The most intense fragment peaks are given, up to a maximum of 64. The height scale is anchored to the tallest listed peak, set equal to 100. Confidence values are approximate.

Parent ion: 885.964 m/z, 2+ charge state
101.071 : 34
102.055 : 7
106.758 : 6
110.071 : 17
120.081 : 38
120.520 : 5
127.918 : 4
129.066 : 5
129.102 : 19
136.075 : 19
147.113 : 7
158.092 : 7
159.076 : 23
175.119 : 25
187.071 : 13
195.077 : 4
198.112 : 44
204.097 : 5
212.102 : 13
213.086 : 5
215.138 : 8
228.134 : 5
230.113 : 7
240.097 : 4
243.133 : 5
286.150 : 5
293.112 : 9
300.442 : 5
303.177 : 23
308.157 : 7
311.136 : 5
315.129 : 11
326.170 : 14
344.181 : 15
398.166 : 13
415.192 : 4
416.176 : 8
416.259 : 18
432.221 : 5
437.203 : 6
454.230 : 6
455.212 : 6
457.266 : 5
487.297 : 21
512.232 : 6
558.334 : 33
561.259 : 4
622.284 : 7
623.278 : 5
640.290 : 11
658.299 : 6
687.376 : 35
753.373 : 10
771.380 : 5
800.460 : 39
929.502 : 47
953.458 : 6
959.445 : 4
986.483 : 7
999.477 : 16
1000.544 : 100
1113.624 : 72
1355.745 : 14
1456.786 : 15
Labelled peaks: 101.071 is Q immonium; 102.055 is E immonium; 158.092 is y1-NH3; 159.076 is a2; 175.119 is y1; 187.071 is b2; 212.102 is int QT-H2O; 215.138 is int EL-CO; 230.113 is int QT; 243.133 is int EL; 286.150 is y2-NH3; 303.177 is y2; 315.129 is b3; 326.170 is int TK[+114.0317]-H2O; 344.181 is int TK[+114.0317]; 398.166 is b4-H2O; 416.176 is b4; 416.259 is y3; 457.266 is int TK[+114.0317]L; 487.297 is y4; 558.334 is y5; 640.290 is b5-H2O; 658.299 is b5; 687.376 is y6; 753.373 is b6-H2O; 771.380 is b6; 800.460 is y7; 929.502 is y8; 953.458 is b8-H2O; 1000.544 is y9; 1113.624 is y10; 1355.745 is y11; 1456.786 is y12
Best match: DAQTK[+114.0317]LAELEAALQR
Conf.: very likely
Chemical formula: C75H127N21O28
Calculated mass: 1769.9159 Da
Cleavages seen: 13 of 14
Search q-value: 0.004
Source protein: Keratin, type II cytoskeletal 8 (Krt8, P11679)
Location: 354-368
Species: Mus musculus
Measured neutral mass: 1769.913 Da
Residues the ladder does not order: D1-A2

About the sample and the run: Organism of origin: Mus musculus. Sample details: strain: Fh1fl/fl cell line; material: cells; genotype: wild type (Fh1 floxed); time: 48 hours culture; extract: RIME immunoprecipitation, on-bead tryptic digest. Proteins were proteolysed with trypsin. Spectra were acquired by HCD fragmentation; the instrument was Q Exactive HF.